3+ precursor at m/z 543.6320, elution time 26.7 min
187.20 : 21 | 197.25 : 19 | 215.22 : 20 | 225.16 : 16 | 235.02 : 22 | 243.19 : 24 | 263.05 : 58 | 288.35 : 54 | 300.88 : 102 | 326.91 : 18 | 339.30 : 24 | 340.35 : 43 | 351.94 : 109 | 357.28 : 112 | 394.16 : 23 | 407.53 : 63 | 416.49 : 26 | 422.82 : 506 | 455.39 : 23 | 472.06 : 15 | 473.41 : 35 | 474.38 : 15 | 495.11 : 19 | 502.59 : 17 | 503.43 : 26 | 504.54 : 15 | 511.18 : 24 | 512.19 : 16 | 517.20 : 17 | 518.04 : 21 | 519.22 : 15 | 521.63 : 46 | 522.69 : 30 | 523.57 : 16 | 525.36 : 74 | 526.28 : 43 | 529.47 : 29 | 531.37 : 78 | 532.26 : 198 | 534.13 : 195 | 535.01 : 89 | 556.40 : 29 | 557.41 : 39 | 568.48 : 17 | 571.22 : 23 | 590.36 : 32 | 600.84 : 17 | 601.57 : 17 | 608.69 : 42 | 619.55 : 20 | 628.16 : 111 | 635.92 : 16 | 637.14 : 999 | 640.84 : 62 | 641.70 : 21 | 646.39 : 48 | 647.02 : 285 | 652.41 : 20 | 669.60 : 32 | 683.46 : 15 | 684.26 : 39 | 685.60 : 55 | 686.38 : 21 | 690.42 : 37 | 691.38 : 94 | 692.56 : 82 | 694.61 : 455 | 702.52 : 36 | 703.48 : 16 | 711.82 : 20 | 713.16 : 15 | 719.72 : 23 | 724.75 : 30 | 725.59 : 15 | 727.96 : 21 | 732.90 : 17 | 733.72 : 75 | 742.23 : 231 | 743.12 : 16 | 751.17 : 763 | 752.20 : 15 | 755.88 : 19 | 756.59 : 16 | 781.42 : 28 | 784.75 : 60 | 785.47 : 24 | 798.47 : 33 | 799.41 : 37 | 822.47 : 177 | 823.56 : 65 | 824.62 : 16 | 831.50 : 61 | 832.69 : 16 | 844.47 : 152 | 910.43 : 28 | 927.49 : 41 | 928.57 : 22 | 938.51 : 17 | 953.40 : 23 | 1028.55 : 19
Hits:
* KLDPNTEETKNLVK (prob. 0.99)
Chemical formula: C70H121N19O25 | Monoisotopic mass: 1627.8781 Da | Mass error: -2.4 ppm | Cleavages seen: 7 of 13 | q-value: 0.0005 | Precursor neutral mass: 1627.874 Da
Fragment matches: 351.94 is y6^2+, 357.28 is b3, 416.49 is y7^2+, 473.41 is y4, 474.38 is y4 isotope, 531.37 is y9^2+, 628.16 is y11-H2O^2+ or y11-NH3^2+, 637.14 is y11^2+, 694.61 is y12^2+, 702.52 is y6, 703.48 is y6 isotope, 742.23 is b13^2+ or y13-H2O^2+, 751.17 is y13^2+, 798.47 is b7, 831.50 is y7, 832.69 is y7 isotope, 927.49 is b8, 928.57 is b8 isotope

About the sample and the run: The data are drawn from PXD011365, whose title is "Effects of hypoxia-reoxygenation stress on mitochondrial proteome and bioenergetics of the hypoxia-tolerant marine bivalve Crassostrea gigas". The material is from Magallana gigas. Digest: trypsin. Fragment ions were generated by CID. Low-resolution MS/MS; allow 0.5 m/z on fragment masses.